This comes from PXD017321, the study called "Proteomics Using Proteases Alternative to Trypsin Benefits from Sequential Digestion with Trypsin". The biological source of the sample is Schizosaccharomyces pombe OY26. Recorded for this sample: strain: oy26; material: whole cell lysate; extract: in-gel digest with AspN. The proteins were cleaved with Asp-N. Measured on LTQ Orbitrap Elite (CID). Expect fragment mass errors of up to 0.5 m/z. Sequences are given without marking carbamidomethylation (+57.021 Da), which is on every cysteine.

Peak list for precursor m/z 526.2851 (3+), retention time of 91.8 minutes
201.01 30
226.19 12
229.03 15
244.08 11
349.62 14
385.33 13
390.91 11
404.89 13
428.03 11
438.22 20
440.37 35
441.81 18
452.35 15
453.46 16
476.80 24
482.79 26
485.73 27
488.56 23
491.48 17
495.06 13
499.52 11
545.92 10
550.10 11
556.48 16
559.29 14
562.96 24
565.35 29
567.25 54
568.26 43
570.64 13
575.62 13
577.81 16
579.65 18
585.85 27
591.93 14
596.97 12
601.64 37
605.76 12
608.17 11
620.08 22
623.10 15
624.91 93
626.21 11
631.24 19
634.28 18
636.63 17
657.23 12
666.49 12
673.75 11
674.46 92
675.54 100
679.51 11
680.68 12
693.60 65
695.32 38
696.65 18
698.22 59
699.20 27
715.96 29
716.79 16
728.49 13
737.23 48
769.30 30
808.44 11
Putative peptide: DKPGLLALAMEKYQ (confidence 0.99)
Modifications: none | Elemental formula: C71H117N17O21S | Matched intensity: 23% | Backbone bonds with an ion: 8 of 13 | From protein: Cytosolic neutral trehalase (ntp1, O42893) | Species: Schizosaccharomyces pombe | Order taken from the database: D1-K2, P3-A7
Assignments: 244.08 b2; 404.89 b8(2+); 438.22 y3; 440.37 b9(2+); 441.81 y7(2+); 567.25 y4; 634.28 b12(2+); 695.32 b7; 698.22 y5; 699.20 y5 13C; 715.96 b13(2+); 769.30 y6; 808.44 b8